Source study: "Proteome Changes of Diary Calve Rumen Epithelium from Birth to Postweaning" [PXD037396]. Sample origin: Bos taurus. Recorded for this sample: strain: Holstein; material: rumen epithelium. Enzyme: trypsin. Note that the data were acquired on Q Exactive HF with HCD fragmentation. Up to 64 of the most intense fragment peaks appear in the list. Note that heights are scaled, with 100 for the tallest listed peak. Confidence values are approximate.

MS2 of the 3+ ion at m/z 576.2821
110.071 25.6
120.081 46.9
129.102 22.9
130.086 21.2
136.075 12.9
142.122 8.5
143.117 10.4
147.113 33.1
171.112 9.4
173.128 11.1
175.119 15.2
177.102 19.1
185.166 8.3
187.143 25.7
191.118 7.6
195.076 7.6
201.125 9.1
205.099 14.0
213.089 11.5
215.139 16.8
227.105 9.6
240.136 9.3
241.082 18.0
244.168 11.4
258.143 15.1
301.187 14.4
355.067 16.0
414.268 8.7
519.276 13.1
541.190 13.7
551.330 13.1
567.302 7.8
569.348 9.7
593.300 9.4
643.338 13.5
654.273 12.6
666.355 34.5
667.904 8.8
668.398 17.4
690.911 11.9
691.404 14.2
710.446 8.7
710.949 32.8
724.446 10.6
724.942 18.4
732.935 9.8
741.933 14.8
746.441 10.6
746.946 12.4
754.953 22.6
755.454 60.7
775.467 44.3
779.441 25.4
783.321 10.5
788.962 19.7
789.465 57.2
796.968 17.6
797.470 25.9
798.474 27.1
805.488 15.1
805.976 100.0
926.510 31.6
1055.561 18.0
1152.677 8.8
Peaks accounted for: y(1) +K (147.11), y(2) +P (244.17), y(3) +G (301.19), y(4) +L (414.27), y(5) +H (551.33), y(6) +D (666.36), y(7) +L (779.44), y(8) +F (926.51), y(9) +E (1055.56), y(1)-H2O (129.10), y(1)-NH3 (130.09), y(9)-H2O²⁺ (519.28), b(2)-NH3 (241.08), b(5)-H2O (541.19), b(6)-H2O (654.27), b(7)-H2O (783.32), Imm-H (110.07), Imm-F (120.08)
Call: QEEDGLEFLDHLGPK
How sure: 0.99
Chemical formula: C76H115N19O27
Precursor error: +2.0 ppm
Cleavages seen: 9 of 14
Species: Bos taurus
Residues the ladder does not order: Q1-L6